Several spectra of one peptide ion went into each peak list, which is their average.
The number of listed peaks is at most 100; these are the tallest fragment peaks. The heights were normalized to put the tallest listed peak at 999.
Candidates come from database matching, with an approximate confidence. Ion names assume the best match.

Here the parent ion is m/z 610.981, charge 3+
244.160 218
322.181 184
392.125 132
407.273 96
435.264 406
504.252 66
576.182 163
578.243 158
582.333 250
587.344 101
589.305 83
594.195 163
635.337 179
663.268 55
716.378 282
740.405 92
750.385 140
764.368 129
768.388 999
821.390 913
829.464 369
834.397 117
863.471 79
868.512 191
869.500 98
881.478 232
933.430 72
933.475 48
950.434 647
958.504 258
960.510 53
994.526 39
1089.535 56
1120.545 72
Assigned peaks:
| m/z | ion |
|---|---|
| 244.16 | y2 |
| 322.18 | b3 |
| 407.27 | a4 |
| 435.26 | b4 |
| 582.33 | b5 |
| 635.34 | y5 |
| 740.41 | a7 |
| 750.39 | b7-H2O |
| 764.37 | y6 |
| 768.39 | b7 |
| 821.39 | y7 |
| 863.47 | b8-H2O |
| 881.48 | b8 |
| 950.43 | y8 |
| 1120.55 | y10 |
Proposed peptide: HALLFEGLEGEYDIPK
P(correct): 0.99
PTMs: none
Molecular formula: C85H127N19O26
Theoretical neutral mass: 1829.9200 Da
Share of listed intensity explained: 65%

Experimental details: Source species: Zea mays. Fragmentation = CID.